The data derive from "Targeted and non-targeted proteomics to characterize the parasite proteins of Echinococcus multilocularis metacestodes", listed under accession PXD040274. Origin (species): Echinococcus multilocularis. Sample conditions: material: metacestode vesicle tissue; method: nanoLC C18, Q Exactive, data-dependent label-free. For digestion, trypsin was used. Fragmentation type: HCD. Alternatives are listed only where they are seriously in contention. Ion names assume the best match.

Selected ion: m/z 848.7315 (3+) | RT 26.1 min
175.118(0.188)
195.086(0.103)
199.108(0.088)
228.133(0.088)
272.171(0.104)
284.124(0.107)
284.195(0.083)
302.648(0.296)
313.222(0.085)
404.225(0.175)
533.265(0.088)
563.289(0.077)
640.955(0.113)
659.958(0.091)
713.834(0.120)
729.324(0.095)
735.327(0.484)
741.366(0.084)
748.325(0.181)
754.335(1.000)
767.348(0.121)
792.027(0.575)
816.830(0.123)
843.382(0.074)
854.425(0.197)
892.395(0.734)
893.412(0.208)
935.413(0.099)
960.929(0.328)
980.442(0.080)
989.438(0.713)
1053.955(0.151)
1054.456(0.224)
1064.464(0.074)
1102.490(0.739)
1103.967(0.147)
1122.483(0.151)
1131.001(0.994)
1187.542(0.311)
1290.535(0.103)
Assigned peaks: y1 at 175.118 | y4 at 404.225 | y5 at 533.265 | y8 at 935.413 | y9 at 1064.464 | y13²⁺ at 767.348 | y15²⁺ at 892.395 | y16²⁺ at 960.929 | y17²⁺ at 989.438 | y18²⁺ at 1053.955 | y19²⁺ at 1102.490 | y20²⁺ at 1131.001 | y20³⁺ at 754.335 | y21²⁺ at 1187.542 | y21³⁺ at 792.027 | b3 at 284.195 | y17-H2O²⁺ at 980.442 | y20-NH3²⁺ at 1122.483 | int GH at 195.086 | int GPE at 284.124 | y18²⁺ iso1 at 1054.456
Possible sequences: {"GILGPEGHSYSRPEEC(+57.02)EIEATGR": "secure"}
PTMs: carbamidomethylation on C16
Molecular formula: C106H166N32O39S
Theoretical neutral mass: 2543.1711 Da
Bonds covered: 13 of 22
Residues whose order the peaks leave open: G1-I2, S9-Y10, S11-E14, C16-I18, A20-G22